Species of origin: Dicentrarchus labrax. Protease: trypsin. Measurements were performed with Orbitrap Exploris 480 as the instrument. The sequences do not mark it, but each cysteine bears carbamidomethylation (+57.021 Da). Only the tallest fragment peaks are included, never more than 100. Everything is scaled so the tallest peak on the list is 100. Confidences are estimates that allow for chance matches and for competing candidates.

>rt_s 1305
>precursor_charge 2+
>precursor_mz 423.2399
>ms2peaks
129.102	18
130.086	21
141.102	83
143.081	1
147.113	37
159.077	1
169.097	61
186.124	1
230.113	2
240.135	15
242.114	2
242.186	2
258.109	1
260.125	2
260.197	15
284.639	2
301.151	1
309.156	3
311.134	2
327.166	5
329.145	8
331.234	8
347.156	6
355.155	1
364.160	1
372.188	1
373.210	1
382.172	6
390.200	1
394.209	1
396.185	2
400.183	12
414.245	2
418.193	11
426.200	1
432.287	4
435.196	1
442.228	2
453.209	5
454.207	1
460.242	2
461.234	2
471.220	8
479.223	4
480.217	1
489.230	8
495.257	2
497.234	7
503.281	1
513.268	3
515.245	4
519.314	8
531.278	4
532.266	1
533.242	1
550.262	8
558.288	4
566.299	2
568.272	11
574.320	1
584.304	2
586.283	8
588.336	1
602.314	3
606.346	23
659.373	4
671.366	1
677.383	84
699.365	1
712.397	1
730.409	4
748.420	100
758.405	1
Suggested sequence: PAASSTAIK
Estimated probability: 0.99
Mods: none
Formula: C36H64N10O13
Monoisotopic mass: 844.4654 Da
Precursor mass error: -0.2 ppm
Intensity explained: 82%
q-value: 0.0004
Observed mass: 844.465 Da
Annotation:
  147.113 y(1)+ +K
  260.197 y(2)+ +I
  331.234 y(3)+ +A
  432.287 y(4)+ +T
  519.314 y(5)+ +S
  606.346 y(6)+ +S
  677.383 y(7)+ +A
  748.420 y(8)+ +A
  169.097 b(2)+ +PA
  240.135 b(3)+ +A
  327.166 b(4)+ +S
  515.245 b(6)+ +ST
  586.283 b(7)+ +A
  699.365 b(8)+ +I
  129.102 y(1)-H2O+
  130.086 y(1)-NH3+
  242.186 y(2)-H2O+
  588.336 y(6)-H2O+
  659.373 y(7)-H2O+
  730.409 y(8)-H2O+
  309.156 b(4)-H2O+
  396.185 b(5)-H2O+
  497.234 b(6)-H2O+
  568.272 b(7)-H2O+
  141.102 a(2)+
  558.288 a(7)+
  143.081 AA internal
  159.077 AS internal
  230.113 AAS internal
  242.114 STA-H2O internal
  260.125 STA internal
  347.156 ASST internal
  373.210 STAI internal